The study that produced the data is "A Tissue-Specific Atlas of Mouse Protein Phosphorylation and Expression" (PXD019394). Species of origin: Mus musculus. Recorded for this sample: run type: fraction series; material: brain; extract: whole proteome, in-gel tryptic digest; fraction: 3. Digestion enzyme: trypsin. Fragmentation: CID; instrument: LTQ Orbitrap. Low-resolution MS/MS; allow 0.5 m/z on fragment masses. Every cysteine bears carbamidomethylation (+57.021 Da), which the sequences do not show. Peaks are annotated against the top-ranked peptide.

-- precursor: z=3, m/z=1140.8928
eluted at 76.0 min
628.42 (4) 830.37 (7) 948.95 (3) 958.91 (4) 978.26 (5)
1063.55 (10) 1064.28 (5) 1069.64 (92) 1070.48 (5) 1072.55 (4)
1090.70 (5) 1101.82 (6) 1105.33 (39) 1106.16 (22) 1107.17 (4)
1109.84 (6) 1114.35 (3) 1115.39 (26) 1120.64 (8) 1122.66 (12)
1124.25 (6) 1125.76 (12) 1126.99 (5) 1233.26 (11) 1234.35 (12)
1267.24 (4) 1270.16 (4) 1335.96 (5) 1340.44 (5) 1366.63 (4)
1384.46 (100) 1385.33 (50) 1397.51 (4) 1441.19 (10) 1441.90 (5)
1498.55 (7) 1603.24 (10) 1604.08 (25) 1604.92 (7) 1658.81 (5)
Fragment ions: y_5 = 628.42; y_9 = 1072.55; y_24 2+ = 1335.96; y_25 2+ +P = 1384.46; y_26 2+ +I = 1441.19; y_27 2+ +D = 1498.55; y_29 2+ +PI = 1603.24; y_29 3+ = 1069.64; b_18 2+ = 958.91; b_24-H2O 2+ = 1267.24; y_29-H2O 3+ or y_29-NH3 3+ = 1063.55
Candidate peptides:
  SQPIDIPGFPVCHLNSPGTTTEDSELPGWLR: fairly confident, 90%
PTMs: only the fixed ones
Theoretical neutral mass: 3419.6456 Da
Precursor error: +3.2 ppm
Explained intensity: 44%
Cleavages seen: 8 of 30
Protein match: Mitogen-activated protein kinase kinase kinase 5 (Map3k5, O35099)
Residues: 1295-1325
Species: Mus musculus
Neutral mass: 3419.657 Da
Order taken from the database: S1-Q2, P3-I4, G8-G18, T19-E22, D23-L26, P27-R31